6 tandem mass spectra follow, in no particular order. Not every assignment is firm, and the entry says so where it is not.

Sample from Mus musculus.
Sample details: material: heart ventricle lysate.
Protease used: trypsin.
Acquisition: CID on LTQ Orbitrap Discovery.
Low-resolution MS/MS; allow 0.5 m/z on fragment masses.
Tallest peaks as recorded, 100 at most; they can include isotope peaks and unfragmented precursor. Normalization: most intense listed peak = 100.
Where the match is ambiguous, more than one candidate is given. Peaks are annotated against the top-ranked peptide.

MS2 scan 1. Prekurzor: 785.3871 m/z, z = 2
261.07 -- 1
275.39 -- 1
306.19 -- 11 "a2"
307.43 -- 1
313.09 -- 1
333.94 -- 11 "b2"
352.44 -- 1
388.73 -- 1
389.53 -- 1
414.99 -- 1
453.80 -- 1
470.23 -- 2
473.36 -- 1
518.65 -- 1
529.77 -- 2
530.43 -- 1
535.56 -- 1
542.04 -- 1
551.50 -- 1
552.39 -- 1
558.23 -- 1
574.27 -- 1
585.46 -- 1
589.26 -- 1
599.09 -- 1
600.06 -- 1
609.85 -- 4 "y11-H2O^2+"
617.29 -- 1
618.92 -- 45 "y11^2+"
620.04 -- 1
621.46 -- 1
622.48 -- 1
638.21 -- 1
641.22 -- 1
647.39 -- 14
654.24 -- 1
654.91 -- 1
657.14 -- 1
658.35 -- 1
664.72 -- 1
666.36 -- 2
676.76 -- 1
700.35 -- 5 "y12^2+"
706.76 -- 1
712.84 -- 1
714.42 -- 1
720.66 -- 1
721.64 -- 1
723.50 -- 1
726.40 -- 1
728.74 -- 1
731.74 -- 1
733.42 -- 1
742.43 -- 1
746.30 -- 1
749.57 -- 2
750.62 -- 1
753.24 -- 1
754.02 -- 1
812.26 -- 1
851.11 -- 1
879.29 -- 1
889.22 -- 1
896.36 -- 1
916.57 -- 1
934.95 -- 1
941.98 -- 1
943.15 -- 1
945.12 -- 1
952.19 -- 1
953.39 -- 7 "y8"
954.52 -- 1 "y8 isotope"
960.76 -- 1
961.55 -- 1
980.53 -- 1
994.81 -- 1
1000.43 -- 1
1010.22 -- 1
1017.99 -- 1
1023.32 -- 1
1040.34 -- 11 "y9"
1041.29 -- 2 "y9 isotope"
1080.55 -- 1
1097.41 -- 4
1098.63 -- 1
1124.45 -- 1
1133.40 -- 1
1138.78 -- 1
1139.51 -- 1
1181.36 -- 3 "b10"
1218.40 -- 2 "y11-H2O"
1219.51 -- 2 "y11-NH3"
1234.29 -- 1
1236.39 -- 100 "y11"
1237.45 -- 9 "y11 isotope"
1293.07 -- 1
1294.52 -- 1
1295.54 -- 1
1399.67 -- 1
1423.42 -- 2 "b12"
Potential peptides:
1. [+57.0215]-IYPVSGETNYNQK, probability 65%
2. another sequence or form, probability 35%

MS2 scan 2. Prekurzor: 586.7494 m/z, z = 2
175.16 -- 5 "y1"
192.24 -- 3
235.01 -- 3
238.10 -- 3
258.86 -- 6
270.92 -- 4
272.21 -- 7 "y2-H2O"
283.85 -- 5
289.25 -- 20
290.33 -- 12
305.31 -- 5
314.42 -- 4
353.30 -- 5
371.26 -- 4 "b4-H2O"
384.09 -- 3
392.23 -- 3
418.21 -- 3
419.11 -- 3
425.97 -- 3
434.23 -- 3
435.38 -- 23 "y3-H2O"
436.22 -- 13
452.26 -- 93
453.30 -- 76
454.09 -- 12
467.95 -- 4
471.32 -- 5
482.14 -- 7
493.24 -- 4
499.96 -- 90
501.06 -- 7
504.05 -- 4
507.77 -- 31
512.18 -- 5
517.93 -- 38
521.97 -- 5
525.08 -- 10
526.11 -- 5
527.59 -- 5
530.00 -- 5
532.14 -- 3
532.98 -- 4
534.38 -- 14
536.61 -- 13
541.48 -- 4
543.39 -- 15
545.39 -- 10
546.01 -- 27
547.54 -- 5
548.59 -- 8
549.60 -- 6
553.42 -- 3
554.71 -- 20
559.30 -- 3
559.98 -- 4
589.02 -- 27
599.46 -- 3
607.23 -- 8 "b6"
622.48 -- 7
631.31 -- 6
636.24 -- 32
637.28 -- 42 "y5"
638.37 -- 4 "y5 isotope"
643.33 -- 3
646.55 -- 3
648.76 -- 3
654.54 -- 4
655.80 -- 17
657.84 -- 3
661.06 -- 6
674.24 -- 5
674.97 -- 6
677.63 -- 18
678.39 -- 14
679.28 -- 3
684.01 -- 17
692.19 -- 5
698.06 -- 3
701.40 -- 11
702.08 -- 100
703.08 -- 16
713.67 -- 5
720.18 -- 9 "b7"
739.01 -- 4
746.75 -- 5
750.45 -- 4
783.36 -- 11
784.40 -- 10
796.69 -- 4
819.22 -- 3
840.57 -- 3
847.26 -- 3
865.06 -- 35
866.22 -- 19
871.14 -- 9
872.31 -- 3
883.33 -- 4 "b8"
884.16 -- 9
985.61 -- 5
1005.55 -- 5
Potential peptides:
1. EGDSM[+15.9949]ALYN[+0.9840]R, probability 75%
2. EGDSM[+15.9949]ALYNR selected as M+1, probability 15%
The extra dalton could be deamidation or an isotope peak.

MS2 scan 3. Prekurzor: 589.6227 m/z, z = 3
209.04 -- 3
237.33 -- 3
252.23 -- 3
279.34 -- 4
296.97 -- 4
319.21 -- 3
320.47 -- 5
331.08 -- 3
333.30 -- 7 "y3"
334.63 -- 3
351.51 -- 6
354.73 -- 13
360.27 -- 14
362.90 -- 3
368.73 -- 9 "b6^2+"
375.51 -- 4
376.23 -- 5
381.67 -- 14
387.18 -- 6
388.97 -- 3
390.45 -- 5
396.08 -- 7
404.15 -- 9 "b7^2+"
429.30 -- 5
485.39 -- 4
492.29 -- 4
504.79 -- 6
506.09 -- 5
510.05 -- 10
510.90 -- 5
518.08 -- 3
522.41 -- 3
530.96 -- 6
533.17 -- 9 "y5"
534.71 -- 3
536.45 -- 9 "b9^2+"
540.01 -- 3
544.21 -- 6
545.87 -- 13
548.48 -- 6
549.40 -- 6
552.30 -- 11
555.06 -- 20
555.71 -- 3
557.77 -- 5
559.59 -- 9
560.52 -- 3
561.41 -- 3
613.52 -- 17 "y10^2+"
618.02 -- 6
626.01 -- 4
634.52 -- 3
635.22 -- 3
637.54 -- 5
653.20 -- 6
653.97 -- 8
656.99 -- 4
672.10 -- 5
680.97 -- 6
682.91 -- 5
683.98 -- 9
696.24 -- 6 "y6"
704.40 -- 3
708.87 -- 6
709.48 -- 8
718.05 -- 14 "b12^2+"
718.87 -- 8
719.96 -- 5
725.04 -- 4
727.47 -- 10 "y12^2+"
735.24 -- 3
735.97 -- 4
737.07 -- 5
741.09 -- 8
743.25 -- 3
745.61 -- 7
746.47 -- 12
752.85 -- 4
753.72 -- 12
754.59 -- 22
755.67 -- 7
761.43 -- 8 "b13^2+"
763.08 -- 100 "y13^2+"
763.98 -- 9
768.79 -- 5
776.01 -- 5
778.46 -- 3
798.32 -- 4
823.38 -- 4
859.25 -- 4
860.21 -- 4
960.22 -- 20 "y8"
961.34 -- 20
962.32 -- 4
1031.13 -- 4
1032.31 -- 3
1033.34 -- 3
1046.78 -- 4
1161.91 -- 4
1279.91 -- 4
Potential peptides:
1. NKANNH[+57.0215]ATYYAESVK, probability 70%
2. another sequence or form, probability 30%

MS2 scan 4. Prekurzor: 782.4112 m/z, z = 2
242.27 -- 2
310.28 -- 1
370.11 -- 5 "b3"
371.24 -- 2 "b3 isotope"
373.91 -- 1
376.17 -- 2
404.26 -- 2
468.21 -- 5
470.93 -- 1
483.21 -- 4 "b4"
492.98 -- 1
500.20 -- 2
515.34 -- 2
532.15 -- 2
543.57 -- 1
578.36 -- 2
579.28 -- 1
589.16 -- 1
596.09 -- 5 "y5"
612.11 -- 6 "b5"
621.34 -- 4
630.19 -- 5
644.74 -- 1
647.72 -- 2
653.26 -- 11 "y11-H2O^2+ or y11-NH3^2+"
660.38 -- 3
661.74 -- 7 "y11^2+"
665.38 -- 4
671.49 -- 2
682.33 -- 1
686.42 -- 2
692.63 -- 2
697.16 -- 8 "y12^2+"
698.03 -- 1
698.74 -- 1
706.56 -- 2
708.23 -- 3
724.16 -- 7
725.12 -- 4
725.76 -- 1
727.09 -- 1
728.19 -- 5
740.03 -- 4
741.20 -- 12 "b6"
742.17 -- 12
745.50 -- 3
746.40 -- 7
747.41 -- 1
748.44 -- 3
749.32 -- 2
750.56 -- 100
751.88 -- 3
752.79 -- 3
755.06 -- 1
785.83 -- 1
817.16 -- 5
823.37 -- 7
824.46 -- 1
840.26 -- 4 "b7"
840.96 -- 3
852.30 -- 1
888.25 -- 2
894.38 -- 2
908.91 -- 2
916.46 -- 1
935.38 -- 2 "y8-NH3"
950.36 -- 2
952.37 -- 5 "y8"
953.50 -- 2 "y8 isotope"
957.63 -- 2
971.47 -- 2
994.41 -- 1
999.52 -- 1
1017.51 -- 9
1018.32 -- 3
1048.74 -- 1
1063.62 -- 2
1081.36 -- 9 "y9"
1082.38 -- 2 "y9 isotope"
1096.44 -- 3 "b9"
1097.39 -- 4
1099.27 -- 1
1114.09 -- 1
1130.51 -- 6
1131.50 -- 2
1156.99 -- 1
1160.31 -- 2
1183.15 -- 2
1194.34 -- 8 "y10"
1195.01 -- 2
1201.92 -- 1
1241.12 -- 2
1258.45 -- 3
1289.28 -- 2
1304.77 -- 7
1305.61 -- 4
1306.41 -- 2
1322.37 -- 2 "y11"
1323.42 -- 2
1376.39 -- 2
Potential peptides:
1. [+57.0215]-IAQLEEVKQSSM[+15.9949]K, probability 75%
2. another sequence or form, probability 25%

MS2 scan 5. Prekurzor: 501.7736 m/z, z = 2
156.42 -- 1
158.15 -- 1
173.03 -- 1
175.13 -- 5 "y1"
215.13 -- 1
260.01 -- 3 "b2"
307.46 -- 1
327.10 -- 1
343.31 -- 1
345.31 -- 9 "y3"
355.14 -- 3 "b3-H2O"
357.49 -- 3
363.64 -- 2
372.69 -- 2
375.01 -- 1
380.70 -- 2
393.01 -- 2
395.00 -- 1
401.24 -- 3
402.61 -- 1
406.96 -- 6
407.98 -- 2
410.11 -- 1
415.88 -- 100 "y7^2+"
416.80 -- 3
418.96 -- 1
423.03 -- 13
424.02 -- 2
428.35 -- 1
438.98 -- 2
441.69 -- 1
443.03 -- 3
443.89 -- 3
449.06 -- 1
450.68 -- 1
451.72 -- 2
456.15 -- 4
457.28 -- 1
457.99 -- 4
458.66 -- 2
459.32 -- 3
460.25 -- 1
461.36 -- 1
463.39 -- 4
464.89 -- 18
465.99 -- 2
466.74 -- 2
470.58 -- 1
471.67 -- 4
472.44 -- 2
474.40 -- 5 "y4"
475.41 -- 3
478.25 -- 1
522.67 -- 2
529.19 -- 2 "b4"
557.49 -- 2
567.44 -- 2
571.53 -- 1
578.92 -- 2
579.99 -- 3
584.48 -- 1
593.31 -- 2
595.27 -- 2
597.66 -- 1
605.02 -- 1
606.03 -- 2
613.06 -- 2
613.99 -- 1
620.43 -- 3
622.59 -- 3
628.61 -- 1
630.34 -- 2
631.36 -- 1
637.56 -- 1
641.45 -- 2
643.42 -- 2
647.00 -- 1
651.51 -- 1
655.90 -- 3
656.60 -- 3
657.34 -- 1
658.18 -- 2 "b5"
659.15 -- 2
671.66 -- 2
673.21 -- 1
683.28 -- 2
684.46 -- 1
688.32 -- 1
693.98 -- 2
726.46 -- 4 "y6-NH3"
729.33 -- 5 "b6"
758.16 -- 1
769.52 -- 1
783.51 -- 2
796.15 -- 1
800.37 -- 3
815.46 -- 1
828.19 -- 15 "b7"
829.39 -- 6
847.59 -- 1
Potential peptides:
1. [+57.0215]-DSLREAVR, probability 85%
2. D[+57.0215]SLREAVR, probability 5%
The site of the modification is ambiguous.
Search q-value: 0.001 | Order not shown by the fragments: L3-R4

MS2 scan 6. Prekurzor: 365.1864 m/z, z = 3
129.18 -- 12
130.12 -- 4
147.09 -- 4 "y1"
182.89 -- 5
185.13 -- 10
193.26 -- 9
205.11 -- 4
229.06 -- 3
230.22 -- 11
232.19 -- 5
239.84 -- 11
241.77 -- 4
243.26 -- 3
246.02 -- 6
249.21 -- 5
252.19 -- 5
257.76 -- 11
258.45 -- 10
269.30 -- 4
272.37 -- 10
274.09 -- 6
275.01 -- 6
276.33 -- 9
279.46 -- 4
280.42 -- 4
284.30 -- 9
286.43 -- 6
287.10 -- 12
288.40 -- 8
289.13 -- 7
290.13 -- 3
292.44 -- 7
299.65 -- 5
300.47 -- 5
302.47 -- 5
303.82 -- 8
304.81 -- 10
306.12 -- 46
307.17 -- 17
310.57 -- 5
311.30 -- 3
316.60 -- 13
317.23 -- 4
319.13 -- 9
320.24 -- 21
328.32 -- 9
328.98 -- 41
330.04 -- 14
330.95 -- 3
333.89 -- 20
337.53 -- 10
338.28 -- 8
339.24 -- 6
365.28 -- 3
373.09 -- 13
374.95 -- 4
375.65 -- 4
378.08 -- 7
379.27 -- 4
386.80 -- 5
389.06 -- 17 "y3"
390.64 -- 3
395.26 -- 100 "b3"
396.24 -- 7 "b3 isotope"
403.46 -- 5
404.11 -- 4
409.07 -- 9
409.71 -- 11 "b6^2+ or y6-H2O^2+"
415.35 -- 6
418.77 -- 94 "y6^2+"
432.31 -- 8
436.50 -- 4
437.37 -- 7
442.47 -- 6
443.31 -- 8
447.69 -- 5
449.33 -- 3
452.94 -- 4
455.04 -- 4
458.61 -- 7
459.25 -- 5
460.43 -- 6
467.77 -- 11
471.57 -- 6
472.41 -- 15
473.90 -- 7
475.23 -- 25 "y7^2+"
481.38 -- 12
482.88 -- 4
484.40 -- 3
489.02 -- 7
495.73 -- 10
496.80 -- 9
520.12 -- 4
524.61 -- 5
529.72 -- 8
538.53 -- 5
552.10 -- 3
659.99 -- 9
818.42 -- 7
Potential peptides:
1. [+57.0215]-SLHM[+15.9949]YLEK, probability 70%
2. SLH[+57.0215]M[+15.9949]YLEK, probability 10%
3. another sequence or form, probability 20%
The site of the modification is ambiguous.